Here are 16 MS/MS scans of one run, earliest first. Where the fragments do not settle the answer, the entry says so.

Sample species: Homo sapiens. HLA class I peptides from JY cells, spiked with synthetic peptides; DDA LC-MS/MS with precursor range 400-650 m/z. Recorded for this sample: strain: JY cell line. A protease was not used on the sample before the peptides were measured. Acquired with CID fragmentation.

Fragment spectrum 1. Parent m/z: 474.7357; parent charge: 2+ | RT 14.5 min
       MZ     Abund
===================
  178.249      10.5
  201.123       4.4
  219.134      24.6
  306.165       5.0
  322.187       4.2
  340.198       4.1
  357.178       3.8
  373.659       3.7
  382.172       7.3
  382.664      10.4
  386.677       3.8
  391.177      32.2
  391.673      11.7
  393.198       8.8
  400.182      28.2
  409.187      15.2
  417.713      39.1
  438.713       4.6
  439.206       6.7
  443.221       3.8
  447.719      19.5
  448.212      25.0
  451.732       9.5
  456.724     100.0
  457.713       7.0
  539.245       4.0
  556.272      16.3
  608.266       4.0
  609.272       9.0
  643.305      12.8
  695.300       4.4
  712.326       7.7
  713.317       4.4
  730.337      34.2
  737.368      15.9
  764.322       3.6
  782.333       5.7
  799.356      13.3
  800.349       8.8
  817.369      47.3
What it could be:
* NPKESSSSL: very high
Cleavages seen: 7 of 8
Precursor neutral mass: 947.457 Da
Fragment assignments: b8 (817.369); y8²⁺ (417.713); b7 (730.337); b8-H2O²⁺ (400.182); y2 (219.134); b5 (556.272); y7 (737.368); b8²⁺ (409.187); b8-H2O (799.356); b6 (643.305); y6 (609.272); b8-NH3 (800.349); y4 (393.198); b7-H2O (712.326); y3 (306.165); y2-H2O (201.123); b3-H2O (322.187); b3 (340.198); b5-NH3 (539.245)

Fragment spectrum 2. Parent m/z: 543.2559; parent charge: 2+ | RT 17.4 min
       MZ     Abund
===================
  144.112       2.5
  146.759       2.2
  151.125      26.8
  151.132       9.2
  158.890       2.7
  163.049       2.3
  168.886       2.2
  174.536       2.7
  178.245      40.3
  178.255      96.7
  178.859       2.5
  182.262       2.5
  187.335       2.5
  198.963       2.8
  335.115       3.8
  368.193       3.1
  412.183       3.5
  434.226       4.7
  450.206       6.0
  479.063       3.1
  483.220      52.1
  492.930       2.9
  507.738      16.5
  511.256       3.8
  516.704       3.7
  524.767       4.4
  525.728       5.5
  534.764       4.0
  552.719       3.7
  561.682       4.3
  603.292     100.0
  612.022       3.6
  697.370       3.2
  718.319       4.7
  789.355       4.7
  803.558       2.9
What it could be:
* APQADPRPSM[Oxidation]: high
Cleavages seen: 4 of 9
Precursor neutral mass: 1084.497 Da
Fragment assignments: y5 (603.292); b5 (483.220); y9²⁺ (507.738); y8-H2O²⁺ (450.206); y6 (718.319); y7 (789.355); parent-CH4SO²⁺ (511.256); int(PQAD) (412.183); b4 (368.193)

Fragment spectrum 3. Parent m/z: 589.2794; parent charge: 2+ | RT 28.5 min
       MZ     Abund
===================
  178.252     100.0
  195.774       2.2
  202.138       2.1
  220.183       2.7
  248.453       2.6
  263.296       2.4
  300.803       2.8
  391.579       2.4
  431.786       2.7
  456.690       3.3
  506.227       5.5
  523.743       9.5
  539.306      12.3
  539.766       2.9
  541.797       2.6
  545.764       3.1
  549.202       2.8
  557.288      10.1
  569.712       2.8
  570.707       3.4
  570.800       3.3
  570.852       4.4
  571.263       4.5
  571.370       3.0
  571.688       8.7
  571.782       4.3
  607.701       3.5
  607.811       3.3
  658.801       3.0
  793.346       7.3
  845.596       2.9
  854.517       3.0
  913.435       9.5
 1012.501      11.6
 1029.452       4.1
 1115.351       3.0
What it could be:
* SPSLNREEVM[Oxidation]: high
Cleavages seen: 4 of 9
Precursor neutral mass: 1176.544 Da
Fragment assignments: b9 (1012.501); b8 (913.435); y6 (793.346); y9²⁺ (545.764)

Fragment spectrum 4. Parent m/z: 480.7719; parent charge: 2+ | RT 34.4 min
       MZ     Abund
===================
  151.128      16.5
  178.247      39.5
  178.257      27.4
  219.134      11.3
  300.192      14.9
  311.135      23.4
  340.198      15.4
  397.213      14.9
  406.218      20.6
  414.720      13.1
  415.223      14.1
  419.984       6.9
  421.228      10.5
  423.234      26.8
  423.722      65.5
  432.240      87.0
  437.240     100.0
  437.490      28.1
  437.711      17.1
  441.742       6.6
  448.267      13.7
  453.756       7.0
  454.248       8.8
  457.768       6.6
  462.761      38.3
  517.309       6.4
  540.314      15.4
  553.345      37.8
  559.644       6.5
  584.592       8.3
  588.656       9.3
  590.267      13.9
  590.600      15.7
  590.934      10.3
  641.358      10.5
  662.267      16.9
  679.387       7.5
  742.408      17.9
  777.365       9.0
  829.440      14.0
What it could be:
* NPKSLTTSL: very high
Cleavages seen: 5 of 8
Precursor neutral mass: 959.529 Da
Fragment assignments: b8-H2O²⁺ (406.218); b7 (742.408); b3 (340.198); b5 (540.314); b8²⁺ (415.223); b8 (829.440); y2 (219.134); y4 (421.228); b6 (641.358)

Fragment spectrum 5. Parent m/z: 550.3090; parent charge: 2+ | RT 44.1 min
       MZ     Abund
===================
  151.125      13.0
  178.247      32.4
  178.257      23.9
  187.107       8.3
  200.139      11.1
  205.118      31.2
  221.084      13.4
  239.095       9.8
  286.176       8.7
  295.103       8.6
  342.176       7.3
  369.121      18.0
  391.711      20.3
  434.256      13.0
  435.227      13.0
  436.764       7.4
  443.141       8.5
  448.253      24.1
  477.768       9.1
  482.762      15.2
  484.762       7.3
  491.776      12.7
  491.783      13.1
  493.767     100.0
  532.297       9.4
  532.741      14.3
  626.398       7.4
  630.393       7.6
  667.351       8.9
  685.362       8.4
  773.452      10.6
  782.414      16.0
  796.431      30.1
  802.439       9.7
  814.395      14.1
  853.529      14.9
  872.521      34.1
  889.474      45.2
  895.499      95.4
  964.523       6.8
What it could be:
* LPSGDRVAVSV: very high
Cleavages seen: 6 of 10
Precursor neutral mass: 1098.603 Da
Fragment assignments: y10²⁺ (493.767); b9 (895.499); y9 (889.474); y2 (205.118); b8 (796.431); b9²⁺ (448.253); b10-H2O²⁺ (482.762); y8 (802.439); y3-H2O (286.176); y2-H2O (187.107); y6 (630.393); y10-H2O²⁺ (484.762); b10-H2O (964.523)

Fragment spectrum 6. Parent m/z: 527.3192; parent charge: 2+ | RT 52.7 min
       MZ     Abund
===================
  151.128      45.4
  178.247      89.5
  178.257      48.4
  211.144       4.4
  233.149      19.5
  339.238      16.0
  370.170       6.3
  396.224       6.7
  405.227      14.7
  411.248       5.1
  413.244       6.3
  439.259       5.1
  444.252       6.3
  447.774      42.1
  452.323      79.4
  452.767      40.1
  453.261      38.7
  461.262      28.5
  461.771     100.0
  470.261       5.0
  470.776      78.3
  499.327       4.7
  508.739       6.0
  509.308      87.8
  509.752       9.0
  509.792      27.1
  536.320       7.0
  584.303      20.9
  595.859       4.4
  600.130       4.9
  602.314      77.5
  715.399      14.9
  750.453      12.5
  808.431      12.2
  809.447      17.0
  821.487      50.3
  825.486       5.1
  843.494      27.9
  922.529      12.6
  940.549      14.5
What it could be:
* LPKIPSNATL: very high
Cleavages seen: 7 of 9
Precursor neutral mass: 1052.624 Da
Fragment assignments: b9²⁺ (461.771); b4 (452.323); y9²⁺ (470.776); y6 (602.314); b8 (821.487); b9-H2O²⁺ (452.767); b9-NH3²⁺ (453.261); y8 (843.494); y6-H2O (584.303); y2 (233.149); b3 (339.238); y7 (715.399); y9 (940.549); b9 (922.529); b7 (750.453); int(PSNA) (370.170); y8-H2O²⁺ (413.244); y8-H2O (825.486); b8²⁺ (411.248); b2 (211.144)

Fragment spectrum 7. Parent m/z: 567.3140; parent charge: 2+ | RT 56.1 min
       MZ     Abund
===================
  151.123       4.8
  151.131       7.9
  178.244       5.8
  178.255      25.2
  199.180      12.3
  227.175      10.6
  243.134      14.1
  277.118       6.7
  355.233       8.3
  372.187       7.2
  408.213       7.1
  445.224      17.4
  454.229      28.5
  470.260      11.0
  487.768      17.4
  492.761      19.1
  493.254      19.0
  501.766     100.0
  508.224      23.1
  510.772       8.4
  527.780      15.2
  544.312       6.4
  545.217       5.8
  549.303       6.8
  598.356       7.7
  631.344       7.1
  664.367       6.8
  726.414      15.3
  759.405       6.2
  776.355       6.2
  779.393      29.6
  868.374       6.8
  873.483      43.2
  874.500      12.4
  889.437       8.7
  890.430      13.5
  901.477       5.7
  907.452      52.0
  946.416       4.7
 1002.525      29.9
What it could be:
* LLQDKQFEL: very high
Cleavages seen: 8 of 8
Precursor neutral mass: 1132.613 Da
Fragment assignments: b8²⁺ (501.766); y7 (907.452); b7 (873.483); b8 (1002.525); y6 (779.393); y7²⁺ (454.229); b8-H2O²⁺ (492.761); b8-NH3²⁺ (493.254); y7-H2O²⁺ (445.224); b6 (726.414); y2-H2O (243.134); y7-NH3 (890.430); a2 (199.180); b4 (470.260); b2 (227.175); y7-H2O (889.437); y8²⁺ (510.772); b3 (355.233); b5 (598.356); int(QDK) (372.187); y3 (408.213); y5 (664.367); int(FE) (277.118)

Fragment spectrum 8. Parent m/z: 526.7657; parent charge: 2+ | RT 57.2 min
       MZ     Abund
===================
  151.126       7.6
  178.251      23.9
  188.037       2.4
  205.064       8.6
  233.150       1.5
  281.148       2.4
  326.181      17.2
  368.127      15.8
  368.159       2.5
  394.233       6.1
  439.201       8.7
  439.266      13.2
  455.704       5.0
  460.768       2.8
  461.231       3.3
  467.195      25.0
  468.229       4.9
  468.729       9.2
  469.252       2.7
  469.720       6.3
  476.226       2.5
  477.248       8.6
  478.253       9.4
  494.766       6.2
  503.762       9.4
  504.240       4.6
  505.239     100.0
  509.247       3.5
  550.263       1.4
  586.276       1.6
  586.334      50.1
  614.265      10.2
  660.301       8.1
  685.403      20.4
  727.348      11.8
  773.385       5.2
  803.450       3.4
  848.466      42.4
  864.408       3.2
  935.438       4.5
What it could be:
* GM[Oxidation]YVFLHAV: very high
Cleavages seen: 7 of 8
Precursor neutral mass: 1051.517 Da
Fragment assignments: y5 (586.334); y7 (848.466); b4 (467.195); y6 (685.403); y3 (326.181); b3 (368.127); y4 (439.266); b6 (727.348); b5 (614.265); a4 (439.201); b2 (205.064); parent-CH4SO²⁺ (494.766); b8²⁺ (468.229); b8 (935.438); b7 (864.408); int(FLHA) (469.252); b5-CH4SO (550.263)

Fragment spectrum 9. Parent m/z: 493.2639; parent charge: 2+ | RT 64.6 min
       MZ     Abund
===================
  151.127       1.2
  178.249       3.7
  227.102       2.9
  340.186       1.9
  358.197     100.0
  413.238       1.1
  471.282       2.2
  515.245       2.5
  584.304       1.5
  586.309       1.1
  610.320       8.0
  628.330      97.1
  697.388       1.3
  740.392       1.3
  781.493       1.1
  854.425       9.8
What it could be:
* ALSQDIPEI: moderate
* TEGINLPEL: very low
Precursor neutral mass: 984.513 Da
Fragment assignments (top candidate): y3 (358.197); b6 (628.330); b8 (854.425); b6-H2O (610.320); int(PE) (227.102); b5 (515.245); y4 (471.282); y3-H2O (340.186); y5 (586.309)

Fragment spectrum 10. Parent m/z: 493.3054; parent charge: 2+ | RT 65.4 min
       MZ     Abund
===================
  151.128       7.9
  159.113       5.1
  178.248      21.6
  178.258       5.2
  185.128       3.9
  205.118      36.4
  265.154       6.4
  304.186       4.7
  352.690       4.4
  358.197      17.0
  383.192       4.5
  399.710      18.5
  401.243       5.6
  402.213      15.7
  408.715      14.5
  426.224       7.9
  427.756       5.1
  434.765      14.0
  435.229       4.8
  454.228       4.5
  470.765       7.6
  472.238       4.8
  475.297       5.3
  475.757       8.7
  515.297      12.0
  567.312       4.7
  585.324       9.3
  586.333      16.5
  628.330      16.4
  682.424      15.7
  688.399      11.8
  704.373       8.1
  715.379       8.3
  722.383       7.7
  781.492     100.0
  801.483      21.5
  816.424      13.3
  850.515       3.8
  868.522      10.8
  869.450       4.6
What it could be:
* ALLDRIVSV: very high
Cleavages seen: 5 of 8
Precursor neutral mass: 984.596 Da
Fragment assignments: b7 (781.492); y2 (205.118); y7 (801.483); b6 (682.424); b8²⁺ (434.765); y6 (688.399); b8 (868.522); y7²⁺ (401.243); y3 (304.186); b2 (185.128); b8-H2O (850.515)

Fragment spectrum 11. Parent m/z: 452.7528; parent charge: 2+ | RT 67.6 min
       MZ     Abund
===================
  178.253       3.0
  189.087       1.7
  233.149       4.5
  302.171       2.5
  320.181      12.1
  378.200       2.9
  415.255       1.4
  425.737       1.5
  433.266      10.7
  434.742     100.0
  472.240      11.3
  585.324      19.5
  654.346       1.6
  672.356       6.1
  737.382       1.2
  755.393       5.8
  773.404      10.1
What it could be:
* QETLLSTI: low
* KEDVISTL: very low
* SPSSILSTL: very low
Precursor neutral mass: 903.491 Da
Fragment assignments (top candidate): b5 (585.324); y3 (320.181); b4 (472.240); y4 (433.266); b7 (773.404); b6 (672.356); b7-H2O (755.393); y2 (233.149); y3-H2O (302.171); int(ST) (189.087); b6-H2O (654.346); y4-H2O (415.255)

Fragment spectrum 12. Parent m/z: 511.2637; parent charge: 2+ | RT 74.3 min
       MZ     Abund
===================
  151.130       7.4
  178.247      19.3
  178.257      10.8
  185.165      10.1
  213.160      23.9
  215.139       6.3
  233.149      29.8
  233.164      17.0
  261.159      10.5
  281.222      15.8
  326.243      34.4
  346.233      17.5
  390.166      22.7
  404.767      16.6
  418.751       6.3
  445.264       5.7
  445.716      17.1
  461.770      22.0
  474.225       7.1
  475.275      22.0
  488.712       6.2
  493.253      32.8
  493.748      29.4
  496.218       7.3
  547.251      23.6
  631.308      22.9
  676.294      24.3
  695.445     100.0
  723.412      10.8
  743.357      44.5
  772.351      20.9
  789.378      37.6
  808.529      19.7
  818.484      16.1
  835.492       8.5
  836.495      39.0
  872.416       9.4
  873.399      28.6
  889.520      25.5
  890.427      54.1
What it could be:
* FLDGNELTL: high
Cleavages seen: 5 of 8
Precursor neutral mass: 1020.513 Da
Fragment assignments: b8 (890.427); y7-H2O (743.357); b7 (789.378); y2 (233.149); b8-NH3 (873.399); b6 (676.294); b5 (547.251); y4 (475.275); b7-NH3 (772.351); y3 (346.233); a2 (233.164); b2 (261.159); b8-H2O (872.416); y2-H2O (215.139)

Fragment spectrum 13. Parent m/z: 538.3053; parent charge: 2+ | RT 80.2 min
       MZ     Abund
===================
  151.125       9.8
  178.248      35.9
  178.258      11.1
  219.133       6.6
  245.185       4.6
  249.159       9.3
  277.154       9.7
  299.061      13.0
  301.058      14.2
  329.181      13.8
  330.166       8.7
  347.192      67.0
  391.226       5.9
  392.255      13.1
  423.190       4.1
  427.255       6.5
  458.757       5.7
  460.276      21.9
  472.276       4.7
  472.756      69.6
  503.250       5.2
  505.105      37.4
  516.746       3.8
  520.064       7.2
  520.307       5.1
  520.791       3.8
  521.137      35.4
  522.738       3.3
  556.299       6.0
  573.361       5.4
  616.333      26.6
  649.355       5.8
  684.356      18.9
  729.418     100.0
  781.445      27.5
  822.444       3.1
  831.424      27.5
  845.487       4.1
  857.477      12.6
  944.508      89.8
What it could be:
* YLPELLQTV: very high
Cleavages seen: 5 of 8
Precursor neutral mass: 1074.596 Da
Fragment assignments: b6 (729.418); y3 (347.192); y7-H2O (781.445); b5 (616.333); y4 (460.276); y3-H2O (329.181); b7 (857.477); b2 (277.154); a2 (249.159); y3-NH3 (330.166); y2 (219.133); y5 (573.361); b4 (503.250)

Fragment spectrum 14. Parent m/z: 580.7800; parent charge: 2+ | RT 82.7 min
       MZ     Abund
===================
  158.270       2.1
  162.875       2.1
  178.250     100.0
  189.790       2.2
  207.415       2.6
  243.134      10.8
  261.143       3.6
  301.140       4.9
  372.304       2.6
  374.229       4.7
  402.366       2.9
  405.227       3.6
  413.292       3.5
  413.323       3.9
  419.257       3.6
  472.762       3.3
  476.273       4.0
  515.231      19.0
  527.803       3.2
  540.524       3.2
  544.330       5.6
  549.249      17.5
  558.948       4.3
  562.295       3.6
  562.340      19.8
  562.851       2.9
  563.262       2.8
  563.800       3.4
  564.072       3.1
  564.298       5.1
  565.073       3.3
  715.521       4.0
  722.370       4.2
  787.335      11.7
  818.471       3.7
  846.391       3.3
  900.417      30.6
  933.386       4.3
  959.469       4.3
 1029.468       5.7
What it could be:
* M[Oxidation]LSYFELEL: high
Cleavages seen: 3 of 8
Precursor neutral mass: 1159.545 Da
Fragment assignments: b7 (900.417); b6 (787.335); y2-H2O (243.134); b8 (1029.468); y3 (374.229); y2 (261.143)

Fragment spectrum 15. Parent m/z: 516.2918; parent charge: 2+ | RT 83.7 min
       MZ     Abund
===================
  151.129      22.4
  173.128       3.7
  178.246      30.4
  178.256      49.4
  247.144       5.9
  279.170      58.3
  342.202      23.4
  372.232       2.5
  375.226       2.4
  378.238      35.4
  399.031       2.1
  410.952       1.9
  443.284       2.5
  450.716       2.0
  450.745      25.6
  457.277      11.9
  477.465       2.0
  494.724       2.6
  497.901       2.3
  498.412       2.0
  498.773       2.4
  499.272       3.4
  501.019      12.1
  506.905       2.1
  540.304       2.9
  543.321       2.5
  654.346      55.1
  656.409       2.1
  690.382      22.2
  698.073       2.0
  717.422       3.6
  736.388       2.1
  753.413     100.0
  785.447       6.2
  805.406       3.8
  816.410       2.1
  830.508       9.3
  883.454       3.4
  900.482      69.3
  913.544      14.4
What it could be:
* LLDPTNVFI: very high
Cleavages seen: 6 of 8
Precursor neutral mass: 1030.569 Da
Fragment assignments: b7 (753.413); b8 (900.482); y2 (279.170); b6 (654.346); y3 (378.238); b3 (342.202); y6 (690.382); int(VF) (247.144); y7 (805.406); b8-NH3 (883.454); b5 (540.304); b7-NH3 (736.388)

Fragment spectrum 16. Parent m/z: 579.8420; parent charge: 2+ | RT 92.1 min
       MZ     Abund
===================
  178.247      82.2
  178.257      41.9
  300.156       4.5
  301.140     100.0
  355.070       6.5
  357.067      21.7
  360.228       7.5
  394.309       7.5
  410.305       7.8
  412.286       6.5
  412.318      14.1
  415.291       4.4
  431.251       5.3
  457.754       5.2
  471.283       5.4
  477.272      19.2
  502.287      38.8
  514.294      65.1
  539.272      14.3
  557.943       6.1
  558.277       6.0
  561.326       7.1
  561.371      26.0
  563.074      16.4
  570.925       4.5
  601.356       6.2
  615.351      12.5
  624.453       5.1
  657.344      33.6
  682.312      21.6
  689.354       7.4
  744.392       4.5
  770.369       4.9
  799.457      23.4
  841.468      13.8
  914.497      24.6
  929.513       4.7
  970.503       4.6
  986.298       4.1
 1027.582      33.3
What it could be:
* VLFPSAEVALL: very high
Cleavages seen: 5 of 10
Precursor neutral mass: 1157.669 Da
Fragment assignments: b10 (1027.582); b9 (914.497); y8 (799.457); b6 (615.351); b3 (360.228); b7 (744.392); y4 (415.291)